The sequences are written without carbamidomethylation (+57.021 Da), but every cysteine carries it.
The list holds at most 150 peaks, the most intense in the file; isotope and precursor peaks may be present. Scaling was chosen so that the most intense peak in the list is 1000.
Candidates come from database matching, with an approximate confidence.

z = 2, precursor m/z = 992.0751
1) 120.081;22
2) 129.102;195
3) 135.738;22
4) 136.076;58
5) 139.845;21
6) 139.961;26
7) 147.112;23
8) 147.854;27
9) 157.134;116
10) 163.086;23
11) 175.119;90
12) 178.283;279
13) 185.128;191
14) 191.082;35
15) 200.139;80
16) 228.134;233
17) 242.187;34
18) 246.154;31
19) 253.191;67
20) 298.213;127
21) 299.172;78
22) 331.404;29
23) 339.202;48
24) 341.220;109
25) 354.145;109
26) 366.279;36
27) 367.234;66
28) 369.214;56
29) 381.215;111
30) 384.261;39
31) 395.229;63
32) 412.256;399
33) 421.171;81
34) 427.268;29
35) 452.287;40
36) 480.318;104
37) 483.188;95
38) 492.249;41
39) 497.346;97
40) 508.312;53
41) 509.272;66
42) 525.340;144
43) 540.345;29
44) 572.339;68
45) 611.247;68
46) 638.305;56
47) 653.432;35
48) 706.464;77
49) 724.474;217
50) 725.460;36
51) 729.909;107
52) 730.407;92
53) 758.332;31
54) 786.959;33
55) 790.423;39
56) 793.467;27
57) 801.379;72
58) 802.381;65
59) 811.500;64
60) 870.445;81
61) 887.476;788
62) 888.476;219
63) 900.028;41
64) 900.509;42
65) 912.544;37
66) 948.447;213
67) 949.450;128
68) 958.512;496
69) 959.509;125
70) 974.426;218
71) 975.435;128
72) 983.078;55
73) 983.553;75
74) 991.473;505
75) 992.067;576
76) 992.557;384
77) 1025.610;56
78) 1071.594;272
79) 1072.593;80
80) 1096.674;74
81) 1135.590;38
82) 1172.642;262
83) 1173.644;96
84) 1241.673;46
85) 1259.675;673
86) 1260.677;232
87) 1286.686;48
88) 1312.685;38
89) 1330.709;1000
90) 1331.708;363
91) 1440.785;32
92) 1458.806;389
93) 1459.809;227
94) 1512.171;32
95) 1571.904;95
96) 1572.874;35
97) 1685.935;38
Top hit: ALLNLKASTLAPGTLCLAR [very high]
Mods: only the fixed ones
Molecular formula: C87H155N25O25S
Explained intensity: 69%
Backbone bonds with an ion: 13 of 18
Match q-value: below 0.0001
Source protein: Tudor domain-containing protein 6 (Tdrd6, P61407)
Protein positions: 1030-1048
Taxon: Mus musculus
Assignments:
- 157.134: a2
- 175.119: y1
- 185.128: b2
- 200.139: int(KA)
- 228.134: int(LN)
- 242.187: int(LK)
- 246.154: y2
- 298.213: b3
- 339.202: int(LAPG)
- 341.220: int(LLN)
- 369.214: int(PGTL)
- 384.261: a4
- 395.229: b4-NH3
- 412.256: b4
- 427.268: int(NLKA)
- 497.346: a5
- 508.312: b5-NH3
- 525.340: b5
- 653.432: b6
- 706.464: b7-H2O
- 724.474: b7
- 729.909: y14++
- 730.407: y14++ M+1
- 790.423: y7
- 811.500: b8
- 870.445: y8-NH3
- 887.476: y8
- 888.476: y8 M+1
- 912.544: b9
- 958.512: y9
- 959.509: y9 M+1
- 983.078: parent-H2O++
- 983.553: parent-NH3++
- 992.067: parent++
- 1071.594: y10
- 1072.593: y10 M+1
- 1096.674: b11
- 1172.642: y11
- 1173.644: y11 M+1
- 1241.673: y12-H2O
- 1259.675: y12
- 1260.677: y12 M+1
- 1312.685: y13-H2O
- 1330.709: y13
- 1331.708: y13 M+1
- 1440.785: y14-H2O
- 1458.806: y14
- 1459.809: y14 M+1
- 1571.904: y15
- 1685.935: y16

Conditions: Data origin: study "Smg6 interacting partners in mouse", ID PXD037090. Sample organism: Mus musculus. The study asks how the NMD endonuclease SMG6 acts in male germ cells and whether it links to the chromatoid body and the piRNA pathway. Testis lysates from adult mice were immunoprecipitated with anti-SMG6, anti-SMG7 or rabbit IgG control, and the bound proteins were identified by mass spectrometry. Sample conditions: material: chromatoid body from testis; genotype: control (Smg6 floxed, Ngn3-Cre negative); extract: DDX4 immunoprecipitation (chromatoid body isolation). Cleaved with trypsin. Peptides were fragmented with HCD and the spectra were recorded on LTQ Orbitrap Elite.